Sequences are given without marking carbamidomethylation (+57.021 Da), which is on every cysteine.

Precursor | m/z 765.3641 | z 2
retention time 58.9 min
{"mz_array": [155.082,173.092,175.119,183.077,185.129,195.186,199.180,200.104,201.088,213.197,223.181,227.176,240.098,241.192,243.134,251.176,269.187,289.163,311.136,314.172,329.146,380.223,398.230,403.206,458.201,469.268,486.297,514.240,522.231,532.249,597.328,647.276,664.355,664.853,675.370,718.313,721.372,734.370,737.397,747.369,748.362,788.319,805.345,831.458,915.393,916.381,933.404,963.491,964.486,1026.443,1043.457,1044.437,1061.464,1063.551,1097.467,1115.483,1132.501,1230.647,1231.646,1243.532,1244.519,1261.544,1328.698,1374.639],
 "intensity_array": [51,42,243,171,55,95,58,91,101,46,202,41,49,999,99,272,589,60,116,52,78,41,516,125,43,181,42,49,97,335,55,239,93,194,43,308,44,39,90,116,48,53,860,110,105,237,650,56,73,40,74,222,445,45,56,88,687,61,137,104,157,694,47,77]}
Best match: (+42.01)-LLEAQQSADENNR
Est. probability: 75%
Not ruled out: something else (25%)
Peak identities: 241.192 -> a2, 805.345 -> y7, 1261.544 -> y11, 1132.501 -> y10, 933.404 -> y8, 269.187 -> b2, 398.230 -> b3, 1061.464 -> y9, 532.249 -> y4, 718.313 -> y6, 251.176 -> b2-H2O, 175.119 -> y1, 647.276 -> y5, 916.381 -> y8-NH3, 1044.437 -> y9-NH3, 469.268 -> b4, 183.077 -> EA-H2O internal, 1244.519 -> y11-NH3, 403.206 -> y3, 311.136 -> EAQ-H2O internal, 915.393 -> y8-H2O, 1243.532 -> y11-H2O, 201.088 -> EA internal, 243.134 -> LE internal, 522.231 -> y9-H2O^2, 200.104 -> AQ internal, 1115.483 -> y10-NH3, 329.146 -> EAQ internal, 1374.639 -> y12, 1043.457 -> y9-H2O, 289.163 -> y2, 597.328 -> b5, 788.319 -> y7-NH3, 314.172 -> LEA internal, 514.240 -> y4-H2O, 458.201 -> y8-H2O^2, 173.092 -> EA-CO internal, 380.223 -> b3-H2O

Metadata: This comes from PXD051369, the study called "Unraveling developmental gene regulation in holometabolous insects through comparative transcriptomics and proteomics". The material is from Bombyx mori. The sample: material: whole animal; time: pupa, day 3 post-pupation; stage: pupa. Cleavage enzyme: trypsin. Recorded with HCD fragmentation (instrument: Orbitrap Exploris 480).